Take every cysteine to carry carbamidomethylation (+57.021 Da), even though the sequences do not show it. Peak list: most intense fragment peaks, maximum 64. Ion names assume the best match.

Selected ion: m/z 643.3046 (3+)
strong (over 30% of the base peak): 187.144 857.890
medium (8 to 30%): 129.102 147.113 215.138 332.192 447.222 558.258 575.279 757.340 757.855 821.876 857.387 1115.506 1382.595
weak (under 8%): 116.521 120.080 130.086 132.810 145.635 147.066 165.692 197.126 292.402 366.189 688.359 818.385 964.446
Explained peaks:
- immonium F, 120.08
- y1-H2O, 129.10
- y1-NH3, 130.09
- y1, 147.11
- a2, 187.14
- b2-H2O, 197.13
- b2, 215.14
- y3, 332.19
- y4, 447.22
- y9^2, 558.26
- y5, 575.28
- y6, 688.36
- y13^2, 757.34
- y14^2, 821.88
- y15^2, 857.39
- y15^2 iso1, 857.89
- b9, 964.45
- y9, 1115.51
Peptide: TLAEGQNVEFEIQDGQK + a sodium ion in place of a proton (+21.982 Da) (site open) (90%)
Neutral mass: 1926.892 Da

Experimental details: The digesting enzyme was trypsin. Mass spectrometer: Orbitrap Fusion Lumos. Fragmentation method: HCD.